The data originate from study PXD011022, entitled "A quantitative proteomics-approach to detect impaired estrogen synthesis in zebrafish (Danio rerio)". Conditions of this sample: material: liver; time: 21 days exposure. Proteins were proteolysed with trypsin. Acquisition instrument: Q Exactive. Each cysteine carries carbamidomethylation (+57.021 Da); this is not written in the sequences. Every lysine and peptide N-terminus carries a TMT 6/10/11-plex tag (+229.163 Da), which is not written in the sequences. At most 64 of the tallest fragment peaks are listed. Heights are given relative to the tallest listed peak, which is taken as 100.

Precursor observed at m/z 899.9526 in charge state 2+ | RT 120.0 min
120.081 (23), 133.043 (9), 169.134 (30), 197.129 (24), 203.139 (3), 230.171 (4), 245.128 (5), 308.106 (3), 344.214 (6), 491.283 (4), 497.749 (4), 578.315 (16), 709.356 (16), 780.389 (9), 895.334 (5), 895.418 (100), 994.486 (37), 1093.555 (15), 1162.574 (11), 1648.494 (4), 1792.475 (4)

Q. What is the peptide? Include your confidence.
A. {"NFSMADVVCFPVIA": 0.99}

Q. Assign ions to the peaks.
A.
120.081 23 imm(F)
133.043 9 imm(C(cam))
169.134 30 internal PV-CO
197.129 24 internal PV
203.139 3 y2
230.171 4 tag ion
245.128 5 internal FP
308.106 3 internal CF
344.214 6 b1
491.283 4 b2
497.749 4 unknown
578.315 16 b3
709.356 16 b4
780.389 9 b5
895.334 5 unknown
895.418 100 b6
994.486 37 b7
1093.555 15 b8
1162.574 11 unknown
1648.494 4 unknown
1792.475 4 unknown

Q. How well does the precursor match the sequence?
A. A theoretical m/z of 899.9571 puts the error at -5.0 ppm.

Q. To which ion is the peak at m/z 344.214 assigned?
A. m/z 344.214 is identified as b1, representing the first residue (N), charge 1+.

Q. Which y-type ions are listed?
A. y2.

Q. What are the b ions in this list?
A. b1, b2, b3, b4, b5, b6, b7 and b8.